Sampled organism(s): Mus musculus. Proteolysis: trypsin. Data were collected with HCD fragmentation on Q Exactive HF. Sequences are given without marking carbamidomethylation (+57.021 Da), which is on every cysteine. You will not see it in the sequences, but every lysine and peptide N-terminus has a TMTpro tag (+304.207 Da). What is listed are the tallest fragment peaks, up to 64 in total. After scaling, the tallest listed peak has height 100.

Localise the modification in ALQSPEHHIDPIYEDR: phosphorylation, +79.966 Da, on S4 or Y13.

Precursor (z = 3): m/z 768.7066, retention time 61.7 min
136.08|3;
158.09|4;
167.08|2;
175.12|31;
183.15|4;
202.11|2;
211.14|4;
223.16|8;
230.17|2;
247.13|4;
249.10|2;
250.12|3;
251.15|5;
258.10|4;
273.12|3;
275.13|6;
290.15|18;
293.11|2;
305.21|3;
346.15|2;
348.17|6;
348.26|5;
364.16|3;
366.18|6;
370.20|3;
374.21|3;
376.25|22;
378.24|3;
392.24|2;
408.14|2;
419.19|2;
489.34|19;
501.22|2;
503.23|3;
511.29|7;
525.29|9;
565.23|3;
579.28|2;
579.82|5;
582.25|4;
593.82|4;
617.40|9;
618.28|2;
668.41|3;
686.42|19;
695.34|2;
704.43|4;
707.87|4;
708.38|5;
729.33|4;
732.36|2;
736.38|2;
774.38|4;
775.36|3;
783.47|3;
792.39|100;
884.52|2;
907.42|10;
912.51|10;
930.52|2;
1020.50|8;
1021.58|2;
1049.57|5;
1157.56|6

So it is S4: ALQS[Phospho]PEHHIDPIYEDR. Checked against y6 at 792.39, y7 at 907.42 and y8 at 1020.50: S4 fits, no fit for Y13.

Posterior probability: 0.99
Annotation: Y immonium = 136.08, y1-17 = 158.09, y1 = 175.12, int(PI-28) = 183.15, int(PI) = 211.14, int(HI-28) = 223.16, int(HH-28) = 247.13, int(HI) = 251.15, y2-17 = 273.12, int(HH) = 275.13, y2 = 290.15, int(YE) = 293.11, whole tag = 305.21, int(PEH-18) = 346.15, a1 = 348.26, int(PEH) = 364.16, int(HID) = 366.18, int(PIY) = 374.21, b1 = 376.25, int(YED) = 408.14, y3 = 419.19, b2 = 489.34, int(PEHH) = 501.22, int(HHID) = 503.23, b7-98^2 = 525.29, y4-17 = 565.23, y9^2 = 579.28, y4 = 582.25, b8-98^2 = 593.82, b3 = 617.40, int(PIYED) = 618.28, b4-98 = 686.42, y5 = 695.34, b10-98^2 = 707.87, b10-98^2 M+1 = 708.38, int(PEHHID) = 729.33, y6-18 = 774.38, y6-17 = 775.36, b5-98 = 783.47, y6 = 792.39, y7 = 907.42, b6-98 = 912.51, y8 = 1020.50, b7-98 = 1049.57, y9 = 1157.56